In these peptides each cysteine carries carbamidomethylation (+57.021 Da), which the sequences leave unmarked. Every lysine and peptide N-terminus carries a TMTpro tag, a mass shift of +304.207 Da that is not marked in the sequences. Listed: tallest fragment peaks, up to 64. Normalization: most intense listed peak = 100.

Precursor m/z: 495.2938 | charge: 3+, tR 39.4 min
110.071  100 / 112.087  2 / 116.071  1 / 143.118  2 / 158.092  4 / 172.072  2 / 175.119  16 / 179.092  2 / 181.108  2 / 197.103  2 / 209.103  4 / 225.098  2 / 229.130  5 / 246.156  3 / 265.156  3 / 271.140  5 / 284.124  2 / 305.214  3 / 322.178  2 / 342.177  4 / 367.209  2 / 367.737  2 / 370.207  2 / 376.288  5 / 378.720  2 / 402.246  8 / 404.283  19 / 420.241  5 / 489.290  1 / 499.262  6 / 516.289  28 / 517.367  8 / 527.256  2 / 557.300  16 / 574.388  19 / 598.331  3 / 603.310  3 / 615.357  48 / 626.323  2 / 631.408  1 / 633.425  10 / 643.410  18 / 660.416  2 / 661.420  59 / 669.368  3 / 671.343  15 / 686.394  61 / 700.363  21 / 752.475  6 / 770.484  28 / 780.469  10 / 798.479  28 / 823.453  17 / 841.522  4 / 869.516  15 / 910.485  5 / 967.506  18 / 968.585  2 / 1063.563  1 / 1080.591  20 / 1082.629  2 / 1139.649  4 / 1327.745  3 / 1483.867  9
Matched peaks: y1 = 175.119, y2 = 246.156, y4 = 402.246, y5 = 516.289, y6 = 615.357, y7 = 686.394, y8 = 823.453, y9 = 910.485, y10 = 967.506, y11 = 1080.591, b1 = 404.283, b2 = 517.367, b3 = 574.388, b4 = 661.420, b5 = 798.479, b6 = 869.516, b7 = 968.585, b8 = 1082.629, b9 = 1139.649, y1-NH3 = 158.092, y2-NH3 = 229.130, y5-NH3 = 499.262, y6-NH3 = 598.331, y7-NH3 = 669.368, y11-NH3 = 1063.563, b4-H2O = 643.410, b5-H2O = 780.469, a1 = 376.288, a4 = 633.425, a5 = 770.484, a6 = 841.522, p-H2O^3 = 489.290, p = 1483.867, internal NG = 172.072, internal HA-CO = 181.108, internal SH-CO = 197.103, internal HA = 209.103, internal SH = 225.098, internal VNG = 271.140, internal AVNG = 342.177, internal VNGV = 370.207, Imm-H = 110.071, Imm-R-NH3 = 112.087, tag ion = 305.214
Assignment: VIGSHAVNGVAR (confidence 99%)
Molecular formula: C58[13C]7H111N19[15N]2O18; Monoisotopic mass: 1482.8592 Da; Mass error: +0.3 ppm; Backbone bonds with an ion: 11 of 11; Protein: Glycogen phosphorylase, brain form (Pygb, P53534); Measured neutral mass: 1482.860 Da; Specificity: one end was not made by the enzyme; Order not shown by the fragments: none

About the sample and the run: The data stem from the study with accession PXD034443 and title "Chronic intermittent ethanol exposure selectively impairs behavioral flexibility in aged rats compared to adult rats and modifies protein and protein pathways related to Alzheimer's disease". Sample organism: Rattus norvegicus. Experimental condition: material: hippocampus; time: young adult (8 weeks old at start); tmt mix: ethanol gavage and water gavage rats; fraction: 8. Proteolysis: trypsin. The mass spectrometer was Q Exactive HF.